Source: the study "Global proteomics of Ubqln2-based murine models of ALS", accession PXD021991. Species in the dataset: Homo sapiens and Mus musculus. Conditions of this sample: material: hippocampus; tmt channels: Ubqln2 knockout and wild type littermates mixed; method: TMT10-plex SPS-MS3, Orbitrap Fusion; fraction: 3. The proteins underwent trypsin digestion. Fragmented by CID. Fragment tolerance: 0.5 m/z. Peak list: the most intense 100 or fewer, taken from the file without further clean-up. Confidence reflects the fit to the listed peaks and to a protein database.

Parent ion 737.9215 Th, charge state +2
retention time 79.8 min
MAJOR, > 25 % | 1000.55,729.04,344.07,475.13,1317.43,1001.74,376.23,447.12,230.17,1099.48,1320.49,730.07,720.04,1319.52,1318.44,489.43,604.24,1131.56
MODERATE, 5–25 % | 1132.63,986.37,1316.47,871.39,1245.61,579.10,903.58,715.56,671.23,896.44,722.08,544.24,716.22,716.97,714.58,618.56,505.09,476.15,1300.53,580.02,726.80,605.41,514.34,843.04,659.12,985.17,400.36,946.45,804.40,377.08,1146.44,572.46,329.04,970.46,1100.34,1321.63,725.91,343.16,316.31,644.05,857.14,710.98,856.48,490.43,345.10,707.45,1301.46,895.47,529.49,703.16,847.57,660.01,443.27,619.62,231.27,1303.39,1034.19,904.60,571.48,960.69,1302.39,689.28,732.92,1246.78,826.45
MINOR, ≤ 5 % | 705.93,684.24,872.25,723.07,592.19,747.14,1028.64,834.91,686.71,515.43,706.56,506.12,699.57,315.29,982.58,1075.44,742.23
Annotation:
y1: 376.23
y3: 604.24
y5: 804.40
y6: 903.58
y7: 1000.55
y8: 1131.56
b1: 344.07
b2: 475.13
b4: 671.23
b5: 742.23
b6: 871.39
b7: 970.46
b8: 1099.48
y7-H2O: 982.58
a2: 447.12
a3: 544.24
p-H2O++: 729.04
y1 13C: 377.08
b2 13C: 476.15
y3 13C: 605.41
b6 13C: 872.25
y6 13C: 904.60
y7 13C: 1001.74
b8 13C: 1100.34
Hits:
1) (+229.16)-NMPVAEVEK(+229.16) [99%]
Elemental formula: C59[13C]8H113N13[15N]2O19S
Monoisotopic mass: 1473.8267 Da
Backbone bonds with an ion: 8 of 8
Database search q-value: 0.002
Protein: Methionine synthase (Mtr, A6H5Y3)
Position in protein: 1234-1242
Precursor neutral mass: 1473.828 Da
Residues the ladder does not order: none